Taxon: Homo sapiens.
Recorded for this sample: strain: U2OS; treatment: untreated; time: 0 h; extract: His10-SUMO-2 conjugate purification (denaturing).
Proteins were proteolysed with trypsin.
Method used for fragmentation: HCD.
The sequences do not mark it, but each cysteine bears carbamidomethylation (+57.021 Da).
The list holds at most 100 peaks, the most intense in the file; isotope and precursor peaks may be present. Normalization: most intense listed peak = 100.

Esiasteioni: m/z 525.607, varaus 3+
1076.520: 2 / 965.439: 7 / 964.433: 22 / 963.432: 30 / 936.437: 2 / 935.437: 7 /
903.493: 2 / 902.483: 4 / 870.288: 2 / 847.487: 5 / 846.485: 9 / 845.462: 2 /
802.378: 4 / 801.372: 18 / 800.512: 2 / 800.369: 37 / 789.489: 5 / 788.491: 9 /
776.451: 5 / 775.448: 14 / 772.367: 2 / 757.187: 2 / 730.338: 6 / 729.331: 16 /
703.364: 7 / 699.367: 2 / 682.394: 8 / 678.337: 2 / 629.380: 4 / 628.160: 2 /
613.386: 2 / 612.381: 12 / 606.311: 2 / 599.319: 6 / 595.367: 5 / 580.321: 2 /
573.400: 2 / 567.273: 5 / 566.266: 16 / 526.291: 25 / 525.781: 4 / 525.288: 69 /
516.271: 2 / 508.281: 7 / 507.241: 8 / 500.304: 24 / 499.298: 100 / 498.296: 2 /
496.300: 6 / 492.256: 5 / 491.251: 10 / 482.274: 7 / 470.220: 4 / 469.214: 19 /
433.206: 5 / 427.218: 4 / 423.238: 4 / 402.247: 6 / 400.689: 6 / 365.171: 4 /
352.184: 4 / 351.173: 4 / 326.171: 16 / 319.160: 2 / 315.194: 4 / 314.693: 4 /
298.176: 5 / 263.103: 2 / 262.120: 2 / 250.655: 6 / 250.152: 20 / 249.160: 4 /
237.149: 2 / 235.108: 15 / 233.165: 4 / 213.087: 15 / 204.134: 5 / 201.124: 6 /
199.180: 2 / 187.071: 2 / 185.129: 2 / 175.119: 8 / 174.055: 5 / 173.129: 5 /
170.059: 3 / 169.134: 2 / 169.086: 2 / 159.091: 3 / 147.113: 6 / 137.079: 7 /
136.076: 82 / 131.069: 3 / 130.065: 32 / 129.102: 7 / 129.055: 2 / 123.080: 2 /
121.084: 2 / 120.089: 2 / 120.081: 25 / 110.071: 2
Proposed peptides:
#1 [Carbamyl]-GRPDPYAYIPLNR [0.99]
Modified residues: carbamylation on the N-terminus; Share of listed intensity explained: 59%; Bonds covered: 8 of 12; Source protein: RRP12-like protein (RRP12, Q5JTH9); Position in protein: 1246-1258; Taxon: Homo sapiens; Measured neutral mass: 1573.799 Da; Order not fixed by the main ion series: G1-D4, L11-N12
Marked peaks: 136.08 -> imm. Y | 137.08 -> imm. Y iso1 | 169.09 -> b3-17(2+) | 175.12 -> y1 | 213.09 -> int PD | 235.11 -> b4(2+) | 250.15 -> y4(2+) | 250.66 -> y4(2+) iso1 | 298.18 -> y5-17(2+) | 365.17 -> b6(2+) | 400.69 -> b7(2+) | 402.25 -> y3 | 469.21 -> b4 | 470.22 -> b4 iso1 | 482.27 -> y4-17 | 499.30 -> y4 | 500.30 -> y4 iso1 | 566.27 -> b5 | 567.27 -> b5 iso1 | 612.38 -> y5 | 613.39 -> y5 iso1 | 729.33 -> b6 | 730.34 -> b6 iso1 | 775.45 -> y6 | 776.45 -> y6 iso1 | 800.37 -> b7 | 801.37 -> b7 iso1 | 802.38 -> b7 iso2 | 846.49 -> y7 | 847.49 -> y7 iso1 | 935.44 -> a8 | 936.44 -> a8 iso1 | 963.43 -> b8 | 964.43 -> b8 iso1 | 965.44 -> b8 iso2 | 1076.52 -> b9